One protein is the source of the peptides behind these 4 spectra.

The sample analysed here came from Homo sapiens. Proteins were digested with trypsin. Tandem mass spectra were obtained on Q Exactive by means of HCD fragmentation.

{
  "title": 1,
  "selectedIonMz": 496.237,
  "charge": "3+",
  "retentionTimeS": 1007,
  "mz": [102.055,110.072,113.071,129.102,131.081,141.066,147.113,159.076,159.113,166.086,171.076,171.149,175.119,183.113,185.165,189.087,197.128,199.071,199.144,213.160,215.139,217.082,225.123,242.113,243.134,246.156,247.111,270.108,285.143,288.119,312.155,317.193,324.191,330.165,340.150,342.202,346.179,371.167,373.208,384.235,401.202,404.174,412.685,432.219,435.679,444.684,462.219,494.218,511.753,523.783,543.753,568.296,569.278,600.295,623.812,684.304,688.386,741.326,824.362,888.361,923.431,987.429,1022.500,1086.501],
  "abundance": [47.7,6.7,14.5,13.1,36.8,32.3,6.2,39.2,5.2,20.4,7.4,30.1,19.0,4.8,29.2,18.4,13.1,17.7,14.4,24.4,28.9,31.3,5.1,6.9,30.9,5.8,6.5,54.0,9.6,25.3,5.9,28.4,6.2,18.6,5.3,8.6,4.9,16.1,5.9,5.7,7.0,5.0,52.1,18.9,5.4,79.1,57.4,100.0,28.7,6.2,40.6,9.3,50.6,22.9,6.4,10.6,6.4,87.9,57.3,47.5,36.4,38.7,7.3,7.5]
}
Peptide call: ASELVVM[Oxidation]GDHDAAR [near certain, 99%]
Annotation: y1 (175.119), y2 (246.156), y3 (317.193), y4 (432.219), y5 (569.278), y5^2 (285.143), y6 (684.304), y7 (741.326), y7^2 (371.167), y8 (888.361), y8^2 (444.684), y9 (987.429), y9^2 (494.218), y10 (1086.501), y10^2 (543.753), y11^2 (600.295), b2 (159.076), b3 (288.119), b4 (401.202), y8-CH4SO (824.362), y8-CH4SO^2 (412.685), y8-H2O^2 (435.679), y9-CH4SO (923.431), y9-CH4SO^2 (462.219), y10-CH4SO (1022.500), y10-CH4SO^2 (511.753), y11-CH4SO^2 (568.296), b2-H2O (141.066), b3-H2O (270.108), a2 (131.081), a4 (373.208), VV-CO internal (171.149), LV-CO internal (185.165), SE-CO internal (189.087), SE-H2O internal (199.071), VV internal (199.144), LV internal (213.160), EL-CO internal (215.139), SE internal (217.082), EL-H2O internal (225.123), EL internal (243.134), VM[Oxidation] internal (247.111), SEL-H2O internal (312.155), ELV-H2O internal (324.191), SEL internal (330.165), ELV internal (342.202), VVM[Oxidation] internal (346.179), imm E (102.055), imm H (110.072)

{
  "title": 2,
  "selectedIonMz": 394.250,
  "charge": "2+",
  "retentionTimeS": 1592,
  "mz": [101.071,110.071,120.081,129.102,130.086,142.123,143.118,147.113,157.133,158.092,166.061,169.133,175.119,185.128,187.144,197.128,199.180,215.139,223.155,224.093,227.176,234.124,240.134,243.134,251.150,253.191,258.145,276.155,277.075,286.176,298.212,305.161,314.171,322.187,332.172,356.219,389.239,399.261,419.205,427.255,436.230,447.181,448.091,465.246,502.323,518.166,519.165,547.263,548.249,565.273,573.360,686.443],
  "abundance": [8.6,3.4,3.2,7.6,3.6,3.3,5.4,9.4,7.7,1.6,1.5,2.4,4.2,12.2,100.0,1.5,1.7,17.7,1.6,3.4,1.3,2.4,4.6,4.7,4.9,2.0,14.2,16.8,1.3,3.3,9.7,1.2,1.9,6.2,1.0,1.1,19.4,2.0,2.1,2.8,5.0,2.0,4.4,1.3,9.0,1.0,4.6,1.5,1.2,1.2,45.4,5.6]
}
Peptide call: TLAIIEK [near certain, 99%]
Annotation: y1 (147.113), y2 (276.155), y3 (389.239), y4 (502.323), y5 (573.360), y6 (686.443), b2 (215.139), b3 (286.176), b4 (399.261), y1-H2O (129.102), y1-NH3 (130.086), y2-H2O (258.145), b2-H2O (197.128), a2 (187.144), LA-CO internal (157.133), LA internal (185.128), II-CO internal (199.180), II internal (227.176), IE internal (243.134), LAI internal (298.212), IIE internal (356.219), AIIE internal (427.255)

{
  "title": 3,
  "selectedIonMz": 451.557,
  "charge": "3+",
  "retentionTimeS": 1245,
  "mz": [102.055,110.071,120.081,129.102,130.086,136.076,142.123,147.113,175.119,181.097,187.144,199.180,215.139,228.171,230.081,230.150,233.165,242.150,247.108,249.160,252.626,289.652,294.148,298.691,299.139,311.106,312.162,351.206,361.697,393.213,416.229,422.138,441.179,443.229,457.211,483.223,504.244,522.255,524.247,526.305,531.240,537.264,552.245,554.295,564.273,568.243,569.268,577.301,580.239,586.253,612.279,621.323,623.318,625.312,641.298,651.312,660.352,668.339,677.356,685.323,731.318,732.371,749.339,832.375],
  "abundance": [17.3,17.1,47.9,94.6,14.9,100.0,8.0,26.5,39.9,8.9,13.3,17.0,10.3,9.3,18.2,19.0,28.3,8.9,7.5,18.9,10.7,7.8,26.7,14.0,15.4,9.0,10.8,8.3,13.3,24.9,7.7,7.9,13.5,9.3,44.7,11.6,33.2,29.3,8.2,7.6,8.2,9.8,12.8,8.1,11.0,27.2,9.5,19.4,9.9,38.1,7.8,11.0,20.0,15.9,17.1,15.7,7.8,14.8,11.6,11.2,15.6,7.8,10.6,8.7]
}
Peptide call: VKYYNVEYM[Oxidation]K [near certain, 99%]
Annotation: y1 (147.113), y2 (294.148), y3 (457.211), y4 (586.253), y5 (685.323), b2 (228.171), b4 (554.295), b5 (668.339), y1-H2O (129.102), y1-NH3 (130.086), y2-CH4SO (230.150), y3-CH4SO (393.213), y4-CH4SO (522.255), y4-H2O (568.243), y5-CH4SO (621.323), b5-NH3 (651.312), a4 (526.305), YYN internal (441.179), KYYN internal (569.268), imm E (102.055), imm Y (136.076)

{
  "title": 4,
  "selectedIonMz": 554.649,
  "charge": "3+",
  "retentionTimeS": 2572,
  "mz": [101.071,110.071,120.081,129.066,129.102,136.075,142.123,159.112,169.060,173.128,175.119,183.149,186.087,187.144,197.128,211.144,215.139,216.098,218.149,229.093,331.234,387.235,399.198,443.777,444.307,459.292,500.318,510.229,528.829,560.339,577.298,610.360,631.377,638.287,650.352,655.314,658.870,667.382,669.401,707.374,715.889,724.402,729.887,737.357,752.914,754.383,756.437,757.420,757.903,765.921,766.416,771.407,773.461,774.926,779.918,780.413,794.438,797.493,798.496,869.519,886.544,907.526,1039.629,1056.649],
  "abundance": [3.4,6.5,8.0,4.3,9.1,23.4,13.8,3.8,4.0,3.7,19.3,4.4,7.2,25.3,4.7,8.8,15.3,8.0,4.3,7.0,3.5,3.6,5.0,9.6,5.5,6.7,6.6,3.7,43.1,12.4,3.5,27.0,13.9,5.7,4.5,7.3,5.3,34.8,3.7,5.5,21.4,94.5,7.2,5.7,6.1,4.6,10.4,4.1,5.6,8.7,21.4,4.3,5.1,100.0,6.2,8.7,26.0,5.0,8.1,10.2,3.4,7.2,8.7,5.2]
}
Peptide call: ITNNYGLLSLEIRR [near certain, 99%]
Annotation: y1 (175.119), y3 (444.307), y6 (773.461), y6^2 (387.235), y7 (886.544), y7^2 (443.777), y8^2 (500.318), y9 (1056.649), y9^2 (528.829), y10^2 (610.360), y11^2 (667.382), y12^2 (724.402), y13^2 (774.926), b2 (215.139), y5-NH3 (669.401), y6-NH3 (756.437), y7-NH3 (869.519), y9-NH3 (1039.629), y11-NH3^2 (658.870), y12-NH3^2 (715.889), y13-H2O^2 (765.921), y13-NH3^2 (766.416), b2-H2O (197.128), a2 (187.144), TN internal (216.098), NN internal (229.093), imm Y (136.075)

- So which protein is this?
  Myomesin-3 (MYOM3, Q5VTT5).

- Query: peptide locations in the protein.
  ITNNYGLLSLEIRR (206-219), ASELVVMGDHDAAR (461-474), VKYYNVEYMK (1242-1251), TLAIIEK (1325-1331).

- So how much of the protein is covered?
  45 of 1437 residues covered (3%).